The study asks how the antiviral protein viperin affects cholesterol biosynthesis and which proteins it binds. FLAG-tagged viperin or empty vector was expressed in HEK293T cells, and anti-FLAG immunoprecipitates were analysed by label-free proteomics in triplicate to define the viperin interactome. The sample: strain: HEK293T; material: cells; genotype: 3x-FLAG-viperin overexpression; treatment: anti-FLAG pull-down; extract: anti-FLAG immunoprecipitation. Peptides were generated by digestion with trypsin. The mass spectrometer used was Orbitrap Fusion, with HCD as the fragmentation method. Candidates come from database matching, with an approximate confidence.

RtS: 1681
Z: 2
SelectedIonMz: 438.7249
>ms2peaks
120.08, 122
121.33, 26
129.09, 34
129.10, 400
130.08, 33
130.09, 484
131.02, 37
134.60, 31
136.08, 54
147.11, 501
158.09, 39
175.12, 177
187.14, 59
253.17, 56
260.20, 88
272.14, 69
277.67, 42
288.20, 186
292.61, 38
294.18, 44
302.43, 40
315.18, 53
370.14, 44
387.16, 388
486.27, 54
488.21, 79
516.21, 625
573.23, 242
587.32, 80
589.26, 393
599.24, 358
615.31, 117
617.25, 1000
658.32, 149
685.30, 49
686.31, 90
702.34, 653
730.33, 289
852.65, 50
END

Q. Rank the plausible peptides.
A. RDDETIK
Conf.: 98%

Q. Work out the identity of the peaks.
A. 129.10 [y1-H2O] | 130.09 [y1-NH3] | 147.11 [y1] | 260.20 [y2] | 272.14 [b2] | 370.14 [b3-NH3] | 387.16 [b3] | 488.21 [a4] | 516.21 [b4] | 589.26 [a5] | 599.24 [b5-H2O] | 617.25 [b5] | 702.34 [a6] | 730.33 [b6]

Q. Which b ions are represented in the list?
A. b2, b3, b4, b5 and b6.

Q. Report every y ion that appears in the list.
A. y1 and y2.

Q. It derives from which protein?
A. Lipid droplet-associated hydrolase (LDAH, Q9H6V9), residues 251 to 257.

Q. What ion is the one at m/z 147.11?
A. Peak at m/z 147.11, assigned y1: the last residue (K), charge 1+.